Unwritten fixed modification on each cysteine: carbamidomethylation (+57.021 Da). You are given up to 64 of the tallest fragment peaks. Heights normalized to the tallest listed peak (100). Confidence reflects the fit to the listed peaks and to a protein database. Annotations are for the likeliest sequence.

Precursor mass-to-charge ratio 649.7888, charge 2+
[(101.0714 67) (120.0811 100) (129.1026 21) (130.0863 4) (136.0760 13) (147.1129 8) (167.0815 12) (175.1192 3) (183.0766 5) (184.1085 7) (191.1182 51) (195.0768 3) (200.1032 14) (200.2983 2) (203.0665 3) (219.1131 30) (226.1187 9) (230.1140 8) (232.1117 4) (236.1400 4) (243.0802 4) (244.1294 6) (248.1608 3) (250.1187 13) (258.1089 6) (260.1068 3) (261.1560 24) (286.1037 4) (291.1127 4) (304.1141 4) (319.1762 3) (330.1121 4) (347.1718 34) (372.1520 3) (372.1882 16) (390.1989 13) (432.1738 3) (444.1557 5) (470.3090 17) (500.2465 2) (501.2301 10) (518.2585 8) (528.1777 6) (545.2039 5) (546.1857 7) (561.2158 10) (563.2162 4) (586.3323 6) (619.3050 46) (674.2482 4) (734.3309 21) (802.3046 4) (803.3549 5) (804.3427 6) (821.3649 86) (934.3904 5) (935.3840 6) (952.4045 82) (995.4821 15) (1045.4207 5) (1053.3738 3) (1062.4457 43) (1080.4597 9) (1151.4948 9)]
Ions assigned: 147.1129: y1 +K, 261.1560: y2 +N, 390.1989: y3 +E, 518.2585: y4 +Q, 619.3050: y5 +T, 734.3309: y6 +D, 821.3649: y7 +S, 952.4045: y8 +M, 1080.4597: y9 +Q, 1151.4948: y10 +A, 219.1131: b2 +FA, 347.1718: b3 +Q, 129.1026: y1-18, 130.0863: y1-17, 244.1294: y2-17, 372.1882: y3-18, 500.2465: y4-18, 501.2301: y4-17, 803.3549: y7-18, 804.3427: y7-17, 934.3904: y8-18, 935.3840: y8-17, 1062.4457: y9-18, 191.1182: a2, 319.1762: a3, 200.1032: AQ internal, 203.0665: SD internal, 230.1140: TQ internal, 232.1117: QM-28 internal, 258.1089: QE internal, 260.1068: QM internal, 286.1037: SDT-18 internal, 304.1141: SDT internal, 372.1520: QEN internal, 432.1738: SDTQ internal, 101.0714: imm Q, 120.0811: imm F
Top hit: FAQMSDTQENK
Confidence: confident, 99%
Runners-up: none found
Mods: none
Theoretical neutral mass: 1297.5609 Da
Precursor error: +1.7 ppm
Intensity explained: 81%
Bonds covered: 10 of 10
Observed mass: 1297.563 Da
Stretches of unproven order: none

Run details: Recorded for this sample: organism: Treponema phagedenis; material: cell pellet. Proteolytic enzyme: trypsin. The measurements were made on Q Exactive.